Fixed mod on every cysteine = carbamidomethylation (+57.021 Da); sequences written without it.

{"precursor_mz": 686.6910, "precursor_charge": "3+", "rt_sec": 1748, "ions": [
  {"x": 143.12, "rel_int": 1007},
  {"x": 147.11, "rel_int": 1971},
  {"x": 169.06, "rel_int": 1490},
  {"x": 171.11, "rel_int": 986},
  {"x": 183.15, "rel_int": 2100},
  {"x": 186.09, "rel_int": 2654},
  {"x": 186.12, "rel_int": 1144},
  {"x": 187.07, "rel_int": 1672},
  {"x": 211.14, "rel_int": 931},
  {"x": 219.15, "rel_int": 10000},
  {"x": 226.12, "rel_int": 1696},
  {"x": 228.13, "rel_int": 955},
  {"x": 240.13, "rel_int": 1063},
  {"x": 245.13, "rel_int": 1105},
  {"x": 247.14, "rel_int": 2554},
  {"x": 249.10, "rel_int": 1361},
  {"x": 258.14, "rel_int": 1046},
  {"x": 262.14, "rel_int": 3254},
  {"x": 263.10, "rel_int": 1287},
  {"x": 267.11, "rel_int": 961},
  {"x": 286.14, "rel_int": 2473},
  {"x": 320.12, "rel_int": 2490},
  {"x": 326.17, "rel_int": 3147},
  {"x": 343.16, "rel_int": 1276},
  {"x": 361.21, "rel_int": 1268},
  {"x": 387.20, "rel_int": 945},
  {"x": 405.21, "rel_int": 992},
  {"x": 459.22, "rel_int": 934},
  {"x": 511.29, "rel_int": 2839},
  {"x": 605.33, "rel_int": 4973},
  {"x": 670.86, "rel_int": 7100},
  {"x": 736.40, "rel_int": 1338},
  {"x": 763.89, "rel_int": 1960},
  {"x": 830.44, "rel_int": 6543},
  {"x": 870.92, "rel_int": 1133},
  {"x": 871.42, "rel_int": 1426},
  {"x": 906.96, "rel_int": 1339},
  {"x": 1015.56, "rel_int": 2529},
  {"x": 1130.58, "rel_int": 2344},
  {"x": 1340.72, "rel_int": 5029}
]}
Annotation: a2 219.15, y12++ 670.86, y7 830.44, y12 1340.72, y5 605.33, y2 262.14, int PLD 326.17, int PLDGK 511.29, b2 247.14, y9 1015.56, int FDG 320.12, int DGL 286.14, y10 1130.58, int PL-CO 183.15, y1 147.11, y14++ 763.89, int PQ 226.12, int GE 187.07, int GE-H2O 169.06, int FD 263.10, int DGLG 343.16, y3 361.21, int GK 186.12, int PF 245.13, int GL-CO 143.12, int GL 171.11, int GLG 228.13, int PFVD 459.22, int PL 211.14
ID: VFDGLGEPLDGKPQPFVDK
Match confidence: 0.99
Modifications: none
Calculated monoisotopic mass: 2057.0470 Da
Error: +2.0 ppm
Intensity explained: 84%
From protein: V-type ATP synthase beta chain (atpB, B5Y8B6)
Location: 88-106
Taxon: Coprothermobacter proteolyticus
Precursor neutral mass: 2057.051 Da
Order taken from the database: V1-F2, D3-L5, G6-E7, P8-L9, G11-K12, P13-Q14, P15-F16

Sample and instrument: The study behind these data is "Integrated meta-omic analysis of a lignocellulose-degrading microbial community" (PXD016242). The sample: organism: SEM1b microbial consortium (Ruminiclostridium thermocellum, Coprothermobacter proteolyticus, Methanothermobacter thermautotrophicus and others); material: cells from culture; medium: spruce cellulose medium; time: 13 h. Digestion protease: trypsin. Which instrument and fragmentation? Q Exactive and HCD.